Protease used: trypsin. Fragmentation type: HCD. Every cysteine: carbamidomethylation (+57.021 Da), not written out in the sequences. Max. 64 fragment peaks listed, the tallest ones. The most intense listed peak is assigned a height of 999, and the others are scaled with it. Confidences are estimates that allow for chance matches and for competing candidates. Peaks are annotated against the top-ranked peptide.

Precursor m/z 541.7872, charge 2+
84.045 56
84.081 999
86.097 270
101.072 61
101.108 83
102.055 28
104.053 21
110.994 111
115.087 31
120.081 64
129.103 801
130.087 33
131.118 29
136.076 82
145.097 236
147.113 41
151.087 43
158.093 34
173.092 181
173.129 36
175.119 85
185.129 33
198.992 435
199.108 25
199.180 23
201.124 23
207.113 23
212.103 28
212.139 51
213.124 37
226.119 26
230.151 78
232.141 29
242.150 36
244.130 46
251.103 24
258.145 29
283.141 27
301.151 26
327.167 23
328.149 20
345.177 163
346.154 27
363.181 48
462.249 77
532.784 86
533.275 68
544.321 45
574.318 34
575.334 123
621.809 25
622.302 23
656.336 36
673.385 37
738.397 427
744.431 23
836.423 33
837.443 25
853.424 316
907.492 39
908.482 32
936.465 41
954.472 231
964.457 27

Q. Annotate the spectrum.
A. 175.119 is y1 +R; 232.141 is y2 +G; 363.181 is y3 +M; 462.249 is y4 +V; 575.334 is y5 +L; 738.397 is y6 +Y; 853.424 is y7 +N(deam); 954.472 is y8 +T; 230.151 is b2 +KT; 345.177 is b3 +N(deam); 158.093 is y1-NH3; 346.154 is y3-NH3; 936.465 is y8-H2O; 212.139 is b2-H2O; 213.124 is b2-NH3; 327.167 is b3-H2O; 328.149 is b3-NH3; 101.108 is a1; 532.784 is p-H2O²⁺; 533.275 is p-NH3²⁺; 84.081 is imm. K-NH3; 86.097 is imm. L/I; 104.053 is imm. M; 136.076 is imm. Y

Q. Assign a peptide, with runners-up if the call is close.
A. KTN(deam)YLVMGR
Confidence in the match: 99%

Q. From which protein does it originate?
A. Replication factor C subunit 1 (RFC1, P35251), residues 444 to 452.